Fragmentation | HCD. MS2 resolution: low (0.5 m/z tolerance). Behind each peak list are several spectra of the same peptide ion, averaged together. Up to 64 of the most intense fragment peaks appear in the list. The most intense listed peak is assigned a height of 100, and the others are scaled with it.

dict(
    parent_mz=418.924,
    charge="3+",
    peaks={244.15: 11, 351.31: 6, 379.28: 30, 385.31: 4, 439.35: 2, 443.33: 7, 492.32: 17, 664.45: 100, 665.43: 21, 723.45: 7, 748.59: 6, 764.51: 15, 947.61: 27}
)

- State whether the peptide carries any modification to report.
  No, nothing to report.

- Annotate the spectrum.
  244.15 -> y2 +PK, 664.45 -> y5 +TYR, 947.61 -> y8 +ALV, 379.28 -> b4, 492.32 -> b5 +L, 351.31 -> a4, 665.43 -> y5+i

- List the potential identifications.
  1) PLPALVTYRPK (confidence 99%)

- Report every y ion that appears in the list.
  y2, y5 and y8.

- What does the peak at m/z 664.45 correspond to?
  The signal at m/z 664.45 corresponds to y5, namely the last 5 residues (TYRPK), charge 1+.